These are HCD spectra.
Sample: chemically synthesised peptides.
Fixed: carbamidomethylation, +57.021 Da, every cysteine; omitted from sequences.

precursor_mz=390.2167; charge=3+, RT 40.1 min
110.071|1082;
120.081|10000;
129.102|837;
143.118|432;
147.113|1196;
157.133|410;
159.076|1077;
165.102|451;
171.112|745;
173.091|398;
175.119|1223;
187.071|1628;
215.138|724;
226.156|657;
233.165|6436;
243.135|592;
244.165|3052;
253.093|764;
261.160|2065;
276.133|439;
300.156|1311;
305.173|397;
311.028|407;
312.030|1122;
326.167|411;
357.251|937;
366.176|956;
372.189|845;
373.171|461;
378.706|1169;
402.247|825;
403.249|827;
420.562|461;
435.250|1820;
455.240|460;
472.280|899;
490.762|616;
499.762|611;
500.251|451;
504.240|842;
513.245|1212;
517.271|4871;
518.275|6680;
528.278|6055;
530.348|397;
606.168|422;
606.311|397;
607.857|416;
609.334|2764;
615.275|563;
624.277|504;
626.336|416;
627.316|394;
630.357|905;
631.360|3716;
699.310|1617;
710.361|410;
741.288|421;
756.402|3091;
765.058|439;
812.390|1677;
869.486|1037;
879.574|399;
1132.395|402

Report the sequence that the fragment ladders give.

The precursor at m/z 390.2167 with charge 3+ has a neutral mass of 1167.628 Da.

From the C-terminus, the y series, with water plus one proton (19.018) as its origin:
y1 147.113: +128.095 = K
y2 244.165: +97.052 = P
y3 357.251: +113.086 = L/I
y4 472.280: +115.029 = D
y5 609.334: +137.054 = H
y6 756.402: +147.068 = F
y7 869.486: +113.084 = L/I
What remains between the final y ion and the whole peptide (MH+)? 299.15 = a gap consistent with L/I + W

b series from the N-terminal end, starting value H+ (1.007):
b2 171.112: +170.105 = a gap consistent with A + V, or G + L/I
b3 300.156: +129.044 = E
b 812.390: +512.234 = a gap of unknown composition
Spacing between the final b ion and MH+ minus water: 338.23 = a gap of unknown composition

That gives [170.105]ELFHDLPK; these steps do not settle the rest. Mass does not tell L from I, so L stands for either.

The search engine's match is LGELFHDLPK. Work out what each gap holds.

170.105 Da is LG, whose residues add up to 170.106.
Peptide mass: 1167.629 Da (calculated).

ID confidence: very high, 99%
Fragment assignments: 110.071: imm H; 120.081: imm F; 129.102: y1-H2O; 143.118: a2; 147.113: y1; 159.076: int. GE-CO; 171.112: b2; 187.071: int. GE; 215.138: int. EL-CO; 226.156: y2-H2O; 233.165: int. LF-CO; 243.135: int. EL; 244.165: y2; 253.093: int. HD; 261.160: int. LF; 300.156: b3; 305.173: y5++; 357.251: y3; 366.176: int. HDL; 378.706: y6++; 435.250: y7++; 472.280: y4; 490.762: y8-H2O++; 499.762: y8++; 513.245: int. LFHD; 528.278: y9++; 609.334: y5; 756.402: y6; 812.390: b7; 869.486: y7